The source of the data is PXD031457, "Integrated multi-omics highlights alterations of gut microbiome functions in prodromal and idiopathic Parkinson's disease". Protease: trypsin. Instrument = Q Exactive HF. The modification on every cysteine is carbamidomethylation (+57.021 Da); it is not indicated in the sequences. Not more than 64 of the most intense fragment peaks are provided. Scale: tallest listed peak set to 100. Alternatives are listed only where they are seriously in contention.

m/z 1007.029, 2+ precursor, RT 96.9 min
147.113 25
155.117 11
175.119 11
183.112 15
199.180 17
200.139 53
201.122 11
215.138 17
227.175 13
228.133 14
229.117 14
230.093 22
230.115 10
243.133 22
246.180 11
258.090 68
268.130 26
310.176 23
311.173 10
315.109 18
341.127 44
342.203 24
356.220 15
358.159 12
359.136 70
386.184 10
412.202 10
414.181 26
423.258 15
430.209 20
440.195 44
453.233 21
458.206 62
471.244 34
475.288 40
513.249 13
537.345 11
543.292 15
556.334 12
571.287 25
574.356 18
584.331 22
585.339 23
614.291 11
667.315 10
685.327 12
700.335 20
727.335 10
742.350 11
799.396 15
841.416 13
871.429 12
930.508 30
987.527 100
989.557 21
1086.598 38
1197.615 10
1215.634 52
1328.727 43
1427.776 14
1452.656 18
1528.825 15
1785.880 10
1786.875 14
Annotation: 147.113 = y1 | 200.139 = a2 | 228.133 = b2 | 246.180 = y2 | 315.109 = int(GPC) | 341.127 = int(PCT-H2O) | 342.203 = int(VIE) | 359.136 = int(PCT) | 414.181 = int(VGPC) | 458.206 = int(PCTV) | 475.288 = y4 | 571.287 = int(PCTVI) | 574.356 = y5 | 667.315 = b6-H2O | 685.327 = b6 | 700.335 = int(PCTVIE) | 930.508 = y8 | 987.527 = y9 | 1086.598 = y10 | 1197.615 = y11-H2O | 1215.634 = y11 | 1328.727 = y12 | 1427.776 = y13 | 1528.825 = y14
Peptide: NIPCTVIEVGPCVVTQVK
Match probability: 99%
Mods: only the fixed ones
Calculated mass: 2012.0435 Da
Intensity explained: 52%
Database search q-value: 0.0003
Order not shown by the fragments: N1-I2, P3-C4, P11-V13, T15-Q16